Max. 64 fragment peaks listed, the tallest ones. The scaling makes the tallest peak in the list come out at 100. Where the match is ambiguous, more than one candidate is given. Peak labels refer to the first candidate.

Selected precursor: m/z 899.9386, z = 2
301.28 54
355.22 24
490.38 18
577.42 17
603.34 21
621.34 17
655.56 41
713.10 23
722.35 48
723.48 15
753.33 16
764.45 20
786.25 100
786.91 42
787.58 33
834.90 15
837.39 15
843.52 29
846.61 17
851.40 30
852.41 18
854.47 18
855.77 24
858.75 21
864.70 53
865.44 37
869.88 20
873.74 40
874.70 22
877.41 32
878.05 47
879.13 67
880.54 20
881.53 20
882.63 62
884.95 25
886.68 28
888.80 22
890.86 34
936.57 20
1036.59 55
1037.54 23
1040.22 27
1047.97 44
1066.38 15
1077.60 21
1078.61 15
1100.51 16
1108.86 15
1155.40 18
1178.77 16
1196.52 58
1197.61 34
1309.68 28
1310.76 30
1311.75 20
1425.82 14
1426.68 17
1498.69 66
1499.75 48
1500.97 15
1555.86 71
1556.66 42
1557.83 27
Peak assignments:
  621.34 y5
  722.35 y6
  851.40 y7
  1036.59 y8
  1196.52 y9
  1309.68 y10
  655.56 y10++
  713.10 y11++
  786.25 y12++
  843.52 y13++
  603.34 b5
  1077.60 b8
  1426.68 b11
  355.22 y3-H2O
  890.86 precursor-H2O++
  723.48 y6 iso1
  852.41 y7 iso1
  1037.54 y8 iso1
  1078.61 b8 iso1
  1197.61 y9 iso1
Best candidate: LNFDLC[Carbamidomethyl]K[Carbamidomethyl]ETTFEPK (0.80); or LNFDLC[Carbamidomethyl]KE[Carbamidomethyl]TTFEPK (0.05)
Source protein: Myosin-binding protein C, slow-type (Mybpc1, A0A571BEN1)
Position in protein: 656-669
Precursor neutral mass: 1797.863 Da

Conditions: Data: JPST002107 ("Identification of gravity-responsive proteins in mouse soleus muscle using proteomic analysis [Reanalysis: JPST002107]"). Sample organism: Mus musculus. Soleus muscle proteins, apparently split into soluble and insoluble fractions, tryptic digestion, LC-MS/MS data-dependent acquisition on LTQ Orbitrap Elite; Mascot search against UniProt, 1% FDR; label-free quantification in Progenesis. The sample: strain: C57BL/6J; material: soleus muscle; treatment: hindlimb unloading. Digested with trypsin. Note that the instrument was LTQ Orbitrap Elite. MS2 resolution: low (0.5 m/z tolerance).